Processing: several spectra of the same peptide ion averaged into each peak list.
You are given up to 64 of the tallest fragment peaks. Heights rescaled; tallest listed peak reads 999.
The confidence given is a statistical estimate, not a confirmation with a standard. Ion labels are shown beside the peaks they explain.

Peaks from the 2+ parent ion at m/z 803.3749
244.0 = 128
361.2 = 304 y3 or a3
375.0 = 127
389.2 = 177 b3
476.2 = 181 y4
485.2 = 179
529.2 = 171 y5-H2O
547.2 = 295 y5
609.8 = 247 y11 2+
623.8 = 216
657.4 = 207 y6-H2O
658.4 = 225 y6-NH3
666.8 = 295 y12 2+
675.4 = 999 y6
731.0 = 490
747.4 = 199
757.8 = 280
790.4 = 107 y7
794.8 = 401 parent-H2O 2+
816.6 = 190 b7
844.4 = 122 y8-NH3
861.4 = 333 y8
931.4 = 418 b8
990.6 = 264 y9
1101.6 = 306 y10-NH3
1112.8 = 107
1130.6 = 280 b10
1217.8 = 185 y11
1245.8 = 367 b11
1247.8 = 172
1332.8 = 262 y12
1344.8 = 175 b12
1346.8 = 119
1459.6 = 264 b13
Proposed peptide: IC(cam)DVQEADKADVDK
Confidence in the match: 0.99
Elemental formula: C65H108N18O27S
Backbone bonds with an ion: 11 of 13
Order taken from the database: I1-C2, V4-Q5

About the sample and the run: Taxonomy: Danio rerio. How were the ions fragmented? By CID. Expect fragment mass errors of up to 0.5 m/z.